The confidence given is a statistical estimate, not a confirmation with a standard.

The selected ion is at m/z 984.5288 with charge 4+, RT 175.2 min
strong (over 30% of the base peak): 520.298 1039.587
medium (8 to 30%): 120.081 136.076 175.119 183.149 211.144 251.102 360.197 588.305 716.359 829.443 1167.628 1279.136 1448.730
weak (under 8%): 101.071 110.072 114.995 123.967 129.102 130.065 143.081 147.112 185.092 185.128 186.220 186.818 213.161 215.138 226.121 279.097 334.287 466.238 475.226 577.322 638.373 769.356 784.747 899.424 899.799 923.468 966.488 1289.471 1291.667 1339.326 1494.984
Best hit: DYSPYFKTIEDLRNKIIAATIENAQPILQIDNAR at M+1
Certainty: 75%
Alternative assignments: DYSPYFKTIEDLRNKIIAATIEN[Deamidated]AQPILQIDNAR (10%); none of these (15%)
Deamidation and a 13C precursor both add about 1 Da.
Protein match: Keratin, type I cytoskeletal 16 (KRT16, P08779)
Taxon: Homo sapiens
What each peak is, taking the likeliest candidate: y1 at 175.119, y3 at 360.197, y4 at 475.226, y5 at 588.305, y6 at 716.359, y7 at 829.443, y9 at 1039.587, y9 2+ at 520.298, y10 at 1167.628, b2 at 279.097, b22 2+ at 1291.667, a2 at 251.102, internal AA at 143.081, internal PI-CO at 183.149, internal SP at 185.092, internal IA at 185.128, internal PI at 211.144, internal TI at 215.138, imm(Q) at 101.071, imm(F) at 120.081, imm(Y) at 136.076

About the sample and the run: The analysed material came from Homo sapiens. Recorded for this sample: strain: primary erythroid progenitor (CFU-E) cells; material: whole cell lysate; clinical group: healthy donor; treatment: unstimulated, growth factor deprived; method: label-free LC-MS/MS, Q Exactive. enzyme=trypsin. Precursor fragmentation: HCD.